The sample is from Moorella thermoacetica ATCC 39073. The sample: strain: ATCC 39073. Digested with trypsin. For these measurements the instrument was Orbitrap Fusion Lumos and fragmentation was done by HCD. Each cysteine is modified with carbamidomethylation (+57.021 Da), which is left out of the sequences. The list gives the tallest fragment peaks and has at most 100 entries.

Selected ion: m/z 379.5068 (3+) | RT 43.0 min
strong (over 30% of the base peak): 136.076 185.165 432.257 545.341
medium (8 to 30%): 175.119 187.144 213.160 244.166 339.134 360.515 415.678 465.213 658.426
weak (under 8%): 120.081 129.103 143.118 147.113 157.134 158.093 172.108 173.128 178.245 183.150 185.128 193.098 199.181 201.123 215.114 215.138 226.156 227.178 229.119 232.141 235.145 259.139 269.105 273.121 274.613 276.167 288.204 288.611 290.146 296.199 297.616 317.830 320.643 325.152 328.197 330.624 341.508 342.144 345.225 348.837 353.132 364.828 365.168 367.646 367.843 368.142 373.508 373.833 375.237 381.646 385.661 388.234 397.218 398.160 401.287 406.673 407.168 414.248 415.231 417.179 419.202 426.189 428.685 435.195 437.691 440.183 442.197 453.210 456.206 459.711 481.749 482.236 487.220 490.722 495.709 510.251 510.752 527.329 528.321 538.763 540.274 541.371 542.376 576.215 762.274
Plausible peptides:
1. YVFAGEGVTR plus a calcium ion in place of two protons (+37.947 Da), site not determined (prob. 0.90)
Measured neutral mass: 1135.499 Da
Fragment matches:
175.119  y1+
276.167  y2+
375.237  y3+
432.257  y4+
437.691  y8++
487.220  y9++
325.152  y9+++
762.274  b7+
158.093  y1-NH3+
259.139  y2-NH3+
414.248  y4-H2O+
415.231  y4-NH3+
428.685  y8-H2O++
235.145  a2+
373.508  precursor-H2O+++
373.833  precursor-NH3+++
120.081  immonium F
136.076  immonium Y